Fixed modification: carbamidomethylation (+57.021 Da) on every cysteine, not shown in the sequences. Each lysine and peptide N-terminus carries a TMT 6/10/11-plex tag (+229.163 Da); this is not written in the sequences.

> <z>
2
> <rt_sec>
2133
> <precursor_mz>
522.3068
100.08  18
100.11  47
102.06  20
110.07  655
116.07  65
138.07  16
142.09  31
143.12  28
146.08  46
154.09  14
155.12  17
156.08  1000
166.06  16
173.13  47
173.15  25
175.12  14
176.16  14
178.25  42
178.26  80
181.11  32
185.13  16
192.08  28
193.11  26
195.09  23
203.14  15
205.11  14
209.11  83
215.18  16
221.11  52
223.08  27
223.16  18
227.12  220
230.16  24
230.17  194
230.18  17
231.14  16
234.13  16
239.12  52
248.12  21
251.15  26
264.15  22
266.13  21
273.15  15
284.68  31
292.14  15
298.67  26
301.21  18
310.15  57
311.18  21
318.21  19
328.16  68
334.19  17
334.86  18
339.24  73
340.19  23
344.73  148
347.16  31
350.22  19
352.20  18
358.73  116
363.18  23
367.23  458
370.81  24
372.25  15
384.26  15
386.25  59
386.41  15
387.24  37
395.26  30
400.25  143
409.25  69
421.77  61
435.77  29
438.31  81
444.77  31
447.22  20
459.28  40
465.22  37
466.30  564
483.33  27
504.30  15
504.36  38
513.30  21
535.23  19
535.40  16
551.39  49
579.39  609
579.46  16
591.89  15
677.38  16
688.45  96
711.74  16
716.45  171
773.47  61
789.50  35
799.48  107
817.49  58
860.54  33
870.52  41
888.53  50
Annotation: 156.08 [y1]; 227.12 [y2]; 328.16 [y3]; 465.22 [y4]; 677.38 [y6]; 367.23 [b1]; 466.30 [b2]; 579.39 [b3]; 716.45 [b4]; 358.73 [b4++]; 817.49 [b5]; 409.25 [b5++]; 888.53 [b6]; 444.77 [b6++]; 138.07 [y1-H2O]; 209.11 [y2-H2O]; 310.15 [y3-H2O]; 447.22 [y4-H2O]; 799.48 [b5-H2O]; 400.25 [b5-H2O++]; 870.52 [b6-H2O]; 435.77 [b6-H2O++]; 339.24 [a1]; 438.31 [a2]; 551.39 [a3]; 688.45 [a4]; 789.50 [a5]; 860.54 [a6]; 513.30 [precursor-H2O++]; 221.11 [internal-HT-H2O]; 223.16 [internal-LH-CO]; 239.12 [internal-HT]; 251.15 [internal-LH]; 334.19 [internal-LHT-H2O]; 350.22 [internal-VLH]; 352.20 [internal-LHT]; 110.07 [imm. H]; 230.17 [tag ion]
Proposed peptides:
  HVLHTAH (prob. 98%)
Modifications: only the fixed ones
Molecular formula: C44[13C]4H75N14[15N]O11
Monoisotopic mass: 1042.5875 Da
Precursor error: +11.1 ppm
Backbone bonds with an ion: 6 of 6
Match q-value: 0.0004
Protein match: Carbon monoxide dehydrogenase (Dhaf_2798, B8FXA3)
Observed mass: 1042.599 Da
Residues the ladder does not order: none

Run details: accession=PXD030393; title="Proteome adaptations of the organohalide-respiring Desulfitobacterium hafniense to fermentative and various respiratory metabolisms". The sample analysed here came from Desulfitobacterium hafniense DCB-2. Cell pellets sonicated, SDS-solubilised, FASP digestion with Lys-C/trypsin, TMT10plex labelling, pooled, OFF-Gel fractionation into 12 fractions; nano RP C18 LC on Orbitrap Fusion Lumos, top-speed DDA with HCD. The proteins were cleaved with trypsin. Setup: Orbitrap Fusion Lumos, HCD.